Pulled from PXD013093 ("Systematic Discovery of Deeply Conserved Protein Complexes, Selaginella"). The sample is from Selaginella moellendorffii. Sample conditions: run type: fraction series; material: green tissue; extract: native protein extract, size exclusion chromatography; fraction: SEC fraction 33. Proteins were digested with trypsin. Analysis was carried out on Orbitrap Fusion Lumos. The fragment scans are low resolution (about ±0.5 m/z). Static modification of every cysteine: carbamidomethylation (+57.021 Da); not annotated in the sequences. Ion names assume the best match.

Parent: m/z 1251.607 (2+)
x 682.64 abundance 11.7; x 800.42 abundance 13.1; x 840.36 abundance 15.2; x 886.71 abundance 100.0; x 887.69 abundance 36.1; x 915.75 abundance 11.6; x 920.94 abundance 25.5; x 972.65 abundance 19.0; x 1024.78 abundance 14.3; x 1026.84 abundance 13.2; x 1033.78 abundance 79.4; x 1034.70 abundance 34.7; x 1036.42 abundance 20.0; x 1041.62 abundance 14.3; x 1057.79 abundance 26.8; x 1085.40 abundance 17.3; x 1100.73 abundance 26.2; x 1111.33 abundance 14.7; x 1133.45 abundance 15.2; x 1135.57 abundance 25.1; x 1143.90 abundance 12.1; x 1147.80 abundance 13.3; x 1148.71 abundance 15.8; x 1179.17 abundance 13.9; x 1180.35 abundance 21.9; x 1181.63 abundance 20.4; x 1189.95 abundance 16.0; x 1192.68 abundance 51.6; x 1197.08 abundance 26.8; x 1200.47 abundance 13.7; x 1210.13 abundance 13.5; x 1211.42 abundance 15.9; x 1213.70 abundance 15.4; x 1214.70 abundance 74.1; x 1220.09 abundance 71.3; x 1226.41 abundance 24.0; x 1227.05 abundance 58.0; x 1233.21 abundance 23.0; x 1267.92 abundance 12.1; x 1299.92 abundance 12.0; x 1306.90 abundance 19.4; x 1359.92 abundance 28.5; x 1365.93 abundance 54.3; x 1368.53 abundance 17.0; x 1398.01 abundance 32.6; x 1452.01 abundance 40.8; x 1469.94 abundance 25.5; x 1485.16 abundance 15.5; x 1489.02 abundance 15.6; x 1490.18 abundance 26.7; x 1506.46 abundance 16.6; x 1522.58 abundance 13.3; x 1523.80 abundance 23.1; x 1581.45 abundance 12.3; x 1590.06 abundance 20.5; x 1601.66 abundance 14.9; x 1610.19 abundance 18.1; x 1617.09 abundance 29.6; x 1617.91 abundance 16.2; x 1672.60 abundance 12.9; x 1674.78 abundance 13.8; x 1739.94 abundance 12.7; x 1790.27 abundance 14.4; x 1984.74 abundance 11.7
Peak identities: 886.71 [y8], 1033.78 [y9], 1359.92 [y11], 1489.02 [y12], 915.75 [b9], 1306.90 [b12], 1469.94 [b13], 887.69 [y8+i], 1034.70 [y9+i]
Matches:
1. AALVNDESDVEYYFPGTLTEIR (prob. 90%)
Cleavages seen: 6 of 21